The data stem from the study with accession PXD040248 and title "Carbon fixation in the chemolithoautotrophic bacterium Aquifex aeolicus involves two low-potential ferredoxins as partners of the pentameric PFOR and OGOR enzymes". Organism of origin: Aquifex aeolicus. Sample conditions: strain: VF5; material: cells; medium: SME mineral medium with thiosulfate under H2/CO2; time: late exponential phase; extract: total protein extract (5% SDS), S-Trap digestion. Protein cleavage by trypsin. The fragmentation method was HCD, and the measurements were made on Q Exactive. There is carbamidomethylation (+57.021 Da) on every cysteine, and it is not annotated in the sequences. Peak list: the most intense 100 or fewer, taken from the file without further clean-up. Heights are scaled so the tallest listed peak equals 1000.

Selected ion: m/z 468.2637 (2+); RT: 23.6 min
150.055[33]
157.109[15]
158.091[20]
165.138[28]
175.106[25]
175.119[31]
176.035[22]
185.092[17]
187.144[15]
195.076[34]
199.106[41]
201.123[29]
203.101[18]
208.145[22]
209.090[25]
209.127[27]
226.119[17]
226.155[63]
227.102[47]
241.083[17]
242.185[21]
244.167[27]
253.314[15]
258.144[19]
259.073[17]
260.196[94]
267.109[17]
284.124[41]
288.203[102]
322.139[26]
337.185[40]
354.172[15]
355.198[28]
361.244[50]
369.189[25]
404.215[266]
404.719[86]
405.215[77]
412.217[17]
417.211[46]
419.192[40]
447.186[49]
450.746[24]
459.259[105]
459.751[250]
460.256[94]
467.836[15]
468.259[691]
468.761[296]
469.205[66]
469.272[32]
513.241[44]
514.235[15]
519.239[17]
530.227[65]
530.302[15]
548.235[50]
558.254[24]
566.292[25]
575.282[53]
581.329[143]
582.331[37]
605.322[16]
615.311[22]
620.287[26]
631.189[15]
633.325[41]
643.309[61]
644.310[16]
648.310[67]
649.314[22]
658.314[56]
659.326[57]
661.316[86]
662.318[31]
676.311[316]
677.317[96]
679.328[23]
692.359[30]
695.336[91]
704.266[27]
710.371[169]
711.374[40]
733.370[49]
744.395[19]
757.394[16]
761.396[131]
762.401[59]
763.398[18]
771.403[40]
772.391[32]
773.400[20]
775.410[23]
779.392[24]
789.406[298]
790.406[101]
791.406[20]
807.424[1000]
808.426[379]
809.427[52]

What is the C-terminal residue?
That is lysine (K).

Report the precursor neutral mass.
934.513 Da, from (m/z − 1.00728) × 2.

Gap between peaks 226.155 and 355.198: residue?
Subtraction gives 129.043, which matches the residue mass of glutamate (E) (129.043).

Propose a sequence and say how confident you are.
KPEGYTLK
ID confidence: 99%

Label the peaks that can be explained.
internal PE-CO = 199.106, b2-H2O = 208.145, internal PE-H2O = 209.090, b2-NH3 = 209.127, b2 = 226.155, internal PE = 227.102, y2-H2O = 242.185, y2 = 260.196, internal PEG = 284.124, internal GYT = 322.139, b3-H2O = 337.185, b3 = 355.198, y3 = 361.244, y7²⁺ = 404.215, y7²⁺ 13C = 404.719, b4 = 412.217, internal PEGY = 447.186, precursor-H2O²⁺ = 459.259, precursor-NH3²⁺ = 459.751, precursor-NH3²⁺ 13C = 460.256, internal PEGYT = 548.235, b5-NH3 = 558.254, b5 = 575.282, y5 = 581.329, y5 13C = 582.331, b6-H2O = 658.314, internal PEGYTL = 661.316, internal PEGYTL 13C = 662.318, y6-H2O = 692.359, y6 = 710.371, y6 13C = 711.374, b7-H2O = 771.403, b7-NH3 = 772.391, b7-NH3 13C = 773.400, b7 = 789.406, b7 13C = 790.406, b7 13C2 = 791.406, y7 = 807.424, y7 13C = 808.426, y7 13C2 = 809.427

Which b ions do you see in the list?
b2, b3, b4, b5 and b7.

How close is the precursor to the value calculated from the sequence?
The error is +0.5 ppm relative to the theoretical m/z of 468.2635.

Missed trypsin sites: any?
Missed sites: 0.